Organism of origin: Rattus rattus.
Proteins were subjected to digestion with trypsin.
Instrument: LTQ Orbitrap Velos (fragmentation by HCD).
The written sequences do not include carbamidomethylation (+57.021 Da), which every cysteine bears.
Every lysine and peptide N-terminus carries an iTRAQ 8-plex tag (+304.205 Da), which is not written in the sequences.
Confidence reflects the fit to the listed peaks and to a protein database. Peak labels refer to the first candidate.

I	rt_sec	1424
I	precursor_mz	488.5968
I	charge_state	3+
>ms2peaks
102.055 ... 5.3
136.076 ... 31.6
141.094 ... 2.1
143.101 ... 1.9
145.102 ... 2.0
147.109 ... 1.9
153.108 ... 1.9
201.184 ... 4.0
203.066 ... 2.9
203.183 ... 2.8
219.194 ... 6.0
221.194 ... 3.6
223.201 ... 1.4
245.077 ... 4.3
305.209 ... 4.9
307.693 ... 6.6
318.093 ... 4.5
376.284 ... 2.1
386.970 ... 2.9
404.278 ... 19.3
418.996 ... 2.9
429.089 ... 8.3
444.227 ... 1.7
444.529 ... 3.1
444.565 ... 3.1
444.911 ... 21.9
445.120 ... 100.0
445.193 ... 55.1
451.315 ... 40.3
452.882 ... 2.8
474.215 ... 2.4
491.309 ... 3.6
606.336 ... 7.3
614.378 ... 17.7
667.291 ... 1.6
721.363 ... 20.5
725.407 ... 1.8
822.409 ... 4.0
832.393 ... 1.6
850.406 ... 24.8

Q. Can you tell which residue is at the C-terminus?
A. K = lysine.

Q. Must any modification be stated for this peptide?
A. No modifications to list.

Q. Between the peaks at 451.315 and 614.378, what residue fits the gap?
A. They sit 163.063 apart, and that matches tyrosine (Y) (residue mass 163.063).

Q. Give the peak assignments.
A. imm E (102.06); imm Y (136.08); int SD (203.07); int DE (245.08); tag ion (305.21); y2²⁺ (307.69); int SDD (318.09); a1 (376.28); b1 (404.28); y1 (451.32); b2 (491.31); b3 (606.34); y2 (614.38); b4 (721.36); y3-H2O (725.41); a5 (822.41); b5-H2O (832.39); b5 (850.41)

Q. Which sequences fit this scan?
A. VSDDEYK (confidence 99%)

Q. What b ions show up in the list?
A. b1, b2, b3, b4 and b5.

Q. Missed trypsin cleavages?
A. It has none.